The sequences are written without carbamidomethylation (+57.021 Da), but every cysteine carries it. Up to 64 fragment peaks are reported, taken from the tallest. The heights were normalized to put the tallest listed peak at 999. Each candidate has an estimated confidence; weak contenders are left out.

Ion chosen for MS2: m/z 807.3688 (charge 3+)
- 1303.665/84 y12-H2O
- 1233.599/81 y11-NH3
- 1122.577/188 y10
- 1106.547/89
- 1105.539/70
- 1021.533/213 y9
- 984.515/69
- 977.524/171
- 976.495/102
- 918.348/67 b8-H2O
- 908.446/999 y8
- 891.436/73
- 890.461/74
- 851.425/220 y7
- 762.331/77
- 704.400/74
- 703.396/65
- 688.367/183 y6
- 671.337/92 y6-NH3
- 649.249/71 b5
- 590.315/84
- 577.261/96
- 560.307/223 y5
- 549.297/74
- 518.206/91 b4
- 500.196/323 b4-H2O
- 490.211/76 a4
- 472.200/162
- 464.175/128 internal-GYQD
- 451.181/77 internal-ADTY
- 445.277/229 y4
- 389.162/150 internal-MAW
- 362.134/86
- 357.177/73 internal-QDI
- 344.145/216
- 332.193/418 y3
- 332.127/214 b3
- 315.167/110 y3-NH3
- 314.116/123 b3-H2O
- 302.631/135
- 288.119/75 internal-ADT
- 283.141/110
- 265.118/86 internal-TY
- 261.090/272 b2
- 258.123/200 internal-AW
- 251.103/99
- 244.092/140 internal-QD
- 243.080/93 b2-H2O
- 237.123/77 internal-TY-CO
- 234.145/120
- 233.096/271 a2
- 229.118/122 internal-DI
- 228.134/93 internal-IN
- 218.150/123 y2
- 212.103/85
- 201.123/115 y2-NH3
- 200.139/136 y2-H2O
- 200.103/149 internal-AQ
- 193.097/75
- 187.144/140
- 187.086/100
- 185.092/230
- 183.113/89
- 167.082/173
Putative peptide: EMAWMADTYAQTLGYQDINAK
Assignment confidence: almost certain
Molecular formula: C106H158N26O35S2
Theoretical neutral mass: 2419.0824 Da
Explained intensity: 68%
Backbone bonds with an ion: 13 of 20
Protein: Glutamate dehydrogenase (A0A068Y8H1)
Organism: Echinococcus multilocularis

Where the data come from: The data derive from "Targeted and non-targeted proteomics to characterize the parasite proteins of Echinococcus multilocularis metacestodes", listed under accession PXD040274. Sample species: Echinococcus multilocularis. Proteins were digested with trypsin. Fragmented by HCD.